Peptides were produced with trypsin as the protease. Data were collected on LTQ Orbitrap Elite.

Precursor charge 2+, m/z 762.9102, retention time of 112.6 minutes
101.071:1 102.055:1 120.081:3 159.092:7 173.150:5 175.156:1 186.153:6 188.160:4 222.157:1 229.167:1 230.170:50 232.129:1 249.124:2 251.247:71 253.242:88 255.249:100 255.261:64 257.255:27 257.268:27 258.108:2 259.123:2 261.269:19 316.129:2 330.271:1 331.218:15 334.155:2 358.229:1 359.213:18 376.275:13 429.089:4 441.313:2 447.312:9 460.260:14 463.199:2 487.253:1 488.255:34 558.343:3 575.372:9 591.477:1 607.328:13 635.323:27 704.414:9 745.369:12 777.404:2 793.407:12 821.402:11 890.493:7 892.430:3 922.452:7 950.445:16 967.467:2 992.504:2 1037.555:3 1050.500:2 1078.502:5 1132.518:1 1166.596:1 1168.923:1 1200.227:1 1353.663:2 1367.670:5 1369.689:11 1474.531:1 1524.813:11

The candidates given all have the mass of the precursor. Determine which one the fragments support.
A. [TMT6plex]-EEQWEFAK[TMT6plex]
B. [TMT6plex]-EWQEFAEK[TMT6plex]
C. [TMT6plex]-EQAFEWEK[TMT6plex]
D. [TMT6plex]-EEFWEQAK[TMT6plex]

It's D: [TMT6plex]-EEFWEQAK[TMT6plex].

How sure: very strong, 99%
Fragment ions: y1 (376.275); y2 (447.312); y3 (575.372); y4 (704.414); y5 (890.493); y6 (1037.555); y7 (1166.596); b1 (359.213); b2 (488.255); b3 (635.323); b4 (821.402); b5 (950.445); b6 (1078.502); y3-NH3 (558.343); b7-NH3 (1132.518); a1 (331.218); a2 (460.260); a3 (607.328); a4 (793.407); a5 (922.452); parent (1524.813); internal EFW (463.199); immonium Q (101.071); immonium E (102.055); immonium F (120.081); immonium W (159.092); intact tag (230.170)